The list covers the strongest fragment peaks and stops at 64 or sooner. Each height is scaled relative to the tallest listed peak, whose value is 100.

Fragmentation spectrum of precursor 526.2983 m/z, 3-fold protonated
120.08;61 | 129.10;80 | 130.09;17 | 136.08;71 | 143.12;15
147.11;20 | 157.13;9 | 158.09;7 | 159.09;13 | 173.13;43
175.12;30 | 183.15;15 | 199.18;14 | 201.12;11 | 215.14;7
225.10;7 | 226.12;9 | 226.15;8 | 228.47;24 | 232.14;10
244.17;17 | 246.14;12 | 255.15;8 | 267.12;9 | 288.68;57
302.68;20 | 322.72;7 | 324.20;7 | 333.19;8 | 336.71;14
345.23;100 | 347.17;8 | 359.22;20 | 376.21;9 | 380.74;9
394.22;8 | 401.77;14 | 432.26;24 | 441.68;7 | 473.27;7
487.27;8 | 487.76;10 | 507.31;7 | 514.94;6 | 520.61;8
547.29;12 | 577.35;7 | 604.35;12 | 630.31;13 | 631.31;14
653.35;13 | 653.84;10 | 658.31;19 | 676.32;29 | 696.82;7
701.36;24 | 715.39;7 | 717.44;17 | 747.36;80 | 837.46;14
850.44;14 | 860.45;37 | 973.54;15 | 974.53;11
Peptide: HGKAPILIAT[Formyl]DVASR (fairly high)
Monoisotopic mass: 1575.8733 Da; Precursor error: -0.1 ppm; Matched intensity: 31%; Backbone bonds with an ion: 10 of 14; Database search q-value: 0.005; Source protein: Probable ATP-dependent RNA helicase DDX5 (DDX5, P17844); Location: 389-403; Taxon: Homo sapiens; Precursor neutral mass: 1575.873 Da; Residues whose order the peaks leave open: H1-A4, A13-S14
Annotated peaks: 747.36 = y7, 860.45 = y8, 175.12 = y1, 676.32 = y6, 432.26 = y4, 302.68 = b6^2, 359.22 = b7^2, 658.31 = y6-18, 717.44 = b7, 973.54 = y9, 547.29 = y5, 246.14 = b5^2, 604.35 = b6, 376.21 = b4-18, 487.27 = y9^2, 520.61 = parent-17^3, 394.22 = b4, 333.19 = y3, 158.09 = y1-17

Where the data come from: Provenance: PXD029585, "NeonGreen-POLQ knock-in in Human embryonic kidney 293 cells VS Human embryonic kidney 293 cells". Sample species: Homo sapiens. Sample conditions: strain: HEK-293T; material: nuclear extract; extract: mNeonGreen-Trap immunoprecipitation. Proteins were cut into peptides with trypsin. Spectra were acquired by HCD fragmentation; the instrument was Orbitrap Exploris 480.